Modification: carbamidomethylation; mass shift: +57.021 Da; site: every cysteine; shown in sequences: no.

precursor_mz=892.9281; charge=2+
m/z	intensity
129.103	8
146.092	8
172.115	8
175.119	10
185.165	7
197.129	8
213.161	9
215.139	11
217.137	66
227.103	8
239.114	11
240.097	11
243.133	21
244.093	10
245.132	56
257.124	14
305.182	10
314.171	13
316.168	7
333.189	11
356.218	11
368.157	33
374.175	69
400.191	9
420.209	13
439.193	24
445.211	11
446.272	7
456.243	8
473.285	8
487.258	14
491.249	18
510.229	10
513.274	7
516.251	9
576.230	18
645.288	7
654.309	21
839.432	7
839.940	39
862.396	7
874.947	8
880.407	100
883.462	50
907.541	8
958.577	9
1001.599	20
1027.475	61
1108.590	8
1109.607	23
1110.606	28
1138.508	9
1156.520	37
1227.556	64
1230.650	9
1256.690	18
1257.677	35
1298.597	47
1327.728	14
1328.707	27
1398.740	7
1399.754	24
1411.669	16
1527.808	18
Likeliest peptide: MLELAAEFPEYADSAK (0.99)
Intensity explained: 55%
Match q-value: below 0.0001
Neutral mass: 1783.842 Da
Ions assigned: y_8 = 880.407, b_3 = 374.175, a_2 = 217.137, y_11 = 1227.556, y_9 = 1027.475, b_2 = 245.132, y_12 = 1298.597, y_10 = 1156.520, internal-LE = 243.133, y_6 = 654.309, internal-PEYAD = 576.230, y_5 = 491.249, y_13 = 1411.669, b_4 = 487.258, y_4 = 420.209, internal-ELA = 314.171, internal-LEL = 356.218, internal-AEFP = 445.211, internal-LE-CO = 215.139, y_3 = 305.182, y_10-H2O = 1138.508, y_1-H2O = 129.103, internal-PE = 227.103, y_8-H2O = 862.396

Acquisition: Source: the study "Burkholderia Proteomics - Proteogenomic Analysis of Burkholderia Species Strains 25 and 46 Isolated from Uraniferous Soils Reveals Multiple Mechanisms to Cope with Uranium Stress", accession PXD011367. The biological material was derived from Burkholderia sp. H5.7(2011). Proteins were subjected to digestion with trypsin. These spectra were measured on Q Exactive.